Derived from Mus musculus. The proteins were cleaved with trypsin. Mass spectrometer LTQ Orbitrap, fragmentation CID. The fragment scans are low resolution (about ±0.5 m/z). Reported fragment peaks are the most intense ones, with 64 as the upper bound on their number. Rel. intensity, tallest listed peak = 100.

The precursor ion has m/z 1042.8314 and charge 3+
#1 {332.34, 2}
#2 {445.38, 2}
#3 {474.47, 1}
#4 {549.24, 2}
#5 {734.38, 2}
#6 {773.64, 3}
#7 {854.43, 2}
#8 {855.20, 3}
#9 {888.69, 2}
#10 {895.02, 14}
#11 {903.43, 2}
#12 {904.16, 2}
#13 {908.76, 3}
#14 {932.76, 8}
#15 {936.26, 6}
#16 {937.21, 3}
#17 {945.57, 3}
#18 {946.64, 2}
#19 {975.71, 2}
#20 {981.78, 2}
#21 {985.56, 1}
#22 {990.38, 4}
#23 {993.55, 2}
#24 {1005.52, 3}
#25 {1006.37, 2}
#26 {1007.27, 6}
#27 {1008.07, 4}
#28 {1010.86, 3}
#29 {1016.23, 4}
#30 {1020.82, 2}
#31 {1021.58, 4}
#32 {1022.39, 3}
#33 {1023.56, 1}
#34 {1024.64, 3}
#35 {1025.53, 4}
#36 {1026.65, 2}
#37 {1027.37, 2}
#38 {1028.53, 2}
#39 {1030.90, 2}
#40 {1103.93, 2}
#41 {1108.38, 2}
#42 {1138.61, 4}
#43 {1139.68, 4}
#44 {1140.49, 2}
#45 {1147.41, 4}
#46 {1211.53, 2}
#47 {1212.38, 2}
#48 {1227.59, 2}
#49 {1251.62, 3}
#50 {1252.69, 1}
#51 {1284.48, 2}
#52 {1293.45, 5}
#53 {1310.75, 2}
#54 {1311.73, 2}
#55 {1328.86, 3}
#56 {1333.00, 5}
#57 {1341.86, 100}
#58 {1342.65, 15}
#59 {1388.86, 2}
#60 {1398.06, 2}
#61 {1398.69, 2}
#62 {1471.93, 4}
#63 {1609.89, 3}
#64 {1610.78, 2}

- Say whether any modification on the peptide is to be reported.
  No, none.

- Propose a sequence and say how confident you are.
  IAFLPYESQVYSLDSADSFQSFYSPHK
Reliability: confident, 99%

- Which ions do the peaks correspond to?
  1227.59 [y10], 1211.53 [y21++], 1341.86 [y23++], 895.02 [y23+++], 1398.06 [y24++], 1471.93 [y25++], 1311.73 [b11], 1398.69 [b12], 1021.58 [a9]

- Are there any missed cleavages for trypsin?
  No missed cleavages.

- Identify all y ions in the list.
  y10, y21, y23, y24 and y25.

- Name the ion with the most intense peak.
  The peak at m/z 1341.86 comes from y23++, that is, the last 23 residues (PYESQVYSLDSADSFQSFYSPHK), charge 2+.